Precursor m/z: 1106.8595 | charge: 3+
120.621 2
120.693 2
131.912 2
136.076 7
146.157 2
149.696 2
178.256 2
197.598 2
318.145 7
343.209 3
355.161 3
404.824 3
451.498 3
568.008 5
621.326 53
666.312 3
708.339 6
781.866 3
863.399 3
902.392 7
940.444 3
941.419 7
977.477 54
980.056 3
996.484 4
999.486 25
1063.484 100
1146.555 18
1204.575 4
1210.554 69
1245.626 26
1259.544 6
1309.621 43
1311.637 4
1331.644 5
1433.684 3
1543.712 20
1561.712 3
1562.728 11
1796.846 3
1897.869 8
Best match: TPEPPVPC(cam)VPEQTEYATIVFPSGM(ox)GTSSPAR (85%)
Calculated mass: 3317.5584 Da | Precursor mass error: -0.5 ppm | Explained intensity: 79% | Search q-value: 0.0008 | Order not shown by the fragments: T1-V6, P7-V9, P10-E14, Y15-I18, P21-S28, P29-R31
Ions assigned: 136.076 = imm(Y); 343.209 = y3; 355.161 = internal PEQ; 621.326 = b6; 977.477 = b9; 999.486 = y11-CH4SO; 1063.484 = y11; 1146.555 = y12-CH4SO; 1210.554 = y12; 1245.626 = y13-CH4SO; 1309.621 = y13; 1543.712 = b14-H2O; 1561.712 = b14

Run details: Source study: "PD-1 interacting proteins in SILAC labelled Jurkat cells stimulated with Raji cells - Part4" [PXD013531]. Origin (species): Homo sapiens. Sample conditions: strain: Jurkat T cells with heavy-labelled Raji B cells; material: PD-1-OST affinity-purified complexes from cell lysate; extract: Strep-Tactin affinity purification. Peptides were produced with trypsin as the protease. Acquired on Orbitrap Fusion Lumos. Fragment m/z values are singly charged equivalents where a charge could be assigned, and as recorded otherwise.